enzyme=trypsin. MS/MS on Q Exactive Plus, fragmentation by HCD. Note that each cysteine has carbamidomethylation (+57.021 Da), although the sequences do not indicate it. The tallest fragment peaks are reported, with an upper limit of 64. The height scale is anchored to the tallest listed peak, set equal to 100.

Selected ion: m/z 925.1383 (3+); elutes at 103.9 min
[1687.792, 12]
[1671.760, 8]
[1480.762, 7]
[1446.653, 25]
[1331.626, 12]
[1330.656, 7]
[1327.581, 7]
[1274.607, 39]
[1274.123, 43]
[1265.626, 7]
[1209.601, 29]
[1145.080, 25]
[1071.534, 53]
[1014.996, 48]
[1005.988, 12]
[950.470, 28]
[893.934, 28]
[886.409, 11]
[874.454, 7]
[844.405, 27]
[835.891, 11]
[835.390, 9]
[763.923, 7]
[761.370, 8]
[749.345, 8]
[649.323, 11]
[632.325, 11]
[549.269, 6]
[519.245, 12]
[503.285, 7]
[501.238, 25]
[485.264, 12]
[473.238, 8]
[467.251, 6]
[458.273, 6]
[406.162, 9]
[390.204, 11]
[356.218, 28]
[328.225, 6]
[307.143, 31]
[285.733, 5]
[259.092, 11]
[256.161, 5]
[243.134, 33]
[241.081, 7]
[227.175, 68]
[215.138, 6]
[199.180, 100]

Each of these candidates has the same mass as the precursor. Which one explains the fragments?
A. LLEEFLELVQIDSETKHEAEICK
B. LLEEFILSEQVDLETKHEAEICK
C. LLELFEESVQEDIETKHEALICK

A = LLEEFLELVQIDSETKHEAEICK. Matching b and y ions: 21 for A, 14 for B and 9 for C.

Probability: 0.99
Fragment annotation: a2 = 199.180 | int. LE-CO = 215.138 | b2 = 227.175 | int. EE-H2O = 241.081 | int. LE = 243.134 | int. EE = 259.092 | y2 = 307.143 | a3 = 328.225 | b3 = 356.218 | int. EFL = 390.204 | int. EEF = 406.162 | b4-H2O = 467.251 | b4 = 485.264 | int. FLEL = 503.285 | int. LEEF = 519.245 | y4 = 549.269 | b5 = 632.325 | y6 = 749.345 | y14-H2O++ = 835.390 | y14-NH3++ = 835.891 | y14++ = 844.405 | b7 = 874.454 | y7 = 886.409 | y15++ = 893.934 | y16++ = 950.470 | y17-H2O++ = 1005.988 | y17++ = 1014.996 | y18++ = 1071.534 | y19++ = 1145.080 | y20++ = 1209.601 | y21++ = 1274.123 | y22++ = 1330.656 | y11 = 1331.626 | y12 = 1446.653 | y14 = 1687.792